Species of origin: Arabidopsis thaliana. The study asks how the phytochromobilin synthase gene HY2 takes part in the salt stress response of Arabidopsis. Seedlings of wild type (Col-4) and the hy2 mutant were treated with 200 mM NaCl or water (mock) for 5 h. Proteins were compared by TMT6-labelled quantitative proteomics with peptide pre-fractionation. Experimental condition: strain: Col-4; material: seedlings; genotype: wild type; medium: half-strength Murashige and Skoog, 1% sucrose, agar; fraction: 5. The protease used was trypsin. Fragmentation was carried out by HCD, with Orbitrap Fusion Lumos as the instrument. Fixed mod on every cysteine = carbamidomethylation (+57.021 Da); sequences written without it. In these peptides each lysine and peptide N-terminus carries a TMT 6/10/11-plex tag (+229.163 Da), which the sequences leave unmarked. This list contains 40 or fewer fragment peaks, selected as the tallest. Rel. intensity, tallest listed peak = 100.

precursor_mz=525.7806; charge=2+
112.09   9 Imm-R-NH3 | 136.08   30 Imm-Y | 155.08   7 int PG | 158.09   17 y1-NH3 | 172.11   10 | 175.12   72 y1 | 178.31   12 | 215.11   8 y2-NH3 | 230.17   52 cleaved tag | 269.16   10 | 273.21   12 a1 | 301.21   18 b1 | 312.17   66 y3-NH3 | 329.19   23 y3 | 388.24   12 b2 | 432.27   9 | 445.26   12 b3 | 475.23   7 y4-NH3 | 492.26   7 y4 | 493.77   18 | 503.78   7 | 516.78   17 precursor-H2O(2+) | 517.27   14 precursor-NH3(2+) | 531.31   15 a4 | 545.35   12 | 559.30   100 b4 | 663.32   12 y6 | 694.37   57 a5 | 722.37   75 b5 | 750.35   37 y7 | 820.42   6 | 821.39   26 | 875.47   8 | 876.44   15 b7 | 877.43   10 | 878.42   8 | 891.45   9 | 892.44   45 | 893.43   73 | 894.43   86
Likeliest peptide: ASGNYPGR (confidence 99%)
PTMs: only the fixed ones; Calculated monoisotopic mass: 1049.5457 Da; Mass error: +0.9 ppm; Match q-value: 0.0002; Residues whose order the peaks leave open: P6-G7